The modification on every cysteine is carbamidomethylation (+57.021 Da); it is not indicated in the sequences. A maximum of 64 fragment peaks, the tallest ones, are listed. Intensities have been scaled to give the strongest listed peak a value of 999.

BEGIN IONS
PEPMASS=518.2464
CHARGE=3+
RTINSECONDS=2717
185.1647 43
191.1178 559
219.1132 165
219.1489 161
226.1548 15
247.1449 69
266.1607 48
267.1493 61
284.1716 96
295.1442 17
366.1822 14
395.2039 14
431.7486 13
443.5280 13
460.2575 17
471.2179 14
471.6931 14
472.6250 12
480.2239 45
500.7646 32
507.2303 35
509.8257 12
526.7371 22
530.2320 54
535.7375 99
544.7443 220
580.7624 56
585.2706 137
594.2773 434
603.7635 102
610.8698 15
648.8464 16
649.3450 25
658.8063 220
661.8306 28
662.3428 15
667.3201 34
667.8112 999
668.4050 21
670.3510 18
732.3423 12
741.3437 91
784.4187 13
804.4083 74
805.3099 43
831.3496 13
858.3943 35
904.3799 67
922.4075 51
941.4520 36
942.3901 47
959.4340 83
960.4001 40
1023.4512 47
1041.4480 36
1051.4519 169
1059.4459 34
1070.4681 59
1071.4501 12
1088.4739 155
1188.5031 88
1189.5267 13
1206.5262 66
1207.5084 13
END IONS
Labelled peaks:
191.1178,a2
219.1132,b2
219.1489,int(FV-CO)
247.1449,int(FV)
266.1607,y2-H2O
267.1493,y2-NH3
284.1716,y2
295.1442,int(FF)
366.1822,b3
395.2039,y3-H2O
471.2179,y7-H2O(2+)
480.2239,y7(2+)
535.7375,y8-H2O(2+)
544.7443,y8(2+)
585.2706,y9-H2O(2+)
594.2773,y9(2+)
658.8063,y10-H2O(2+)
667.8112,y10(2+)
732.3423,y11-H2O(2+)
741.3437,y11(2+)
858.3943,y6
959.4340,y7
1070.4681,y8-H2O
1071.4501,y8-NH3
1088.4739,y8
Leading candidate: AFFVQ[Deamidated]TCREEHK, almost certain
PTMs: deamidation on Q5
Monoisotopic mass: 1551.7140 Da
Precursor error: +2.2 ppm
Share of listed intensity explained: 72%
Backbone bonds with an ion: 7 of 11
Neutral mass: 1551.717 Da

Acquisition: Organism: Homo sapiens. The fragments were produced by HCD.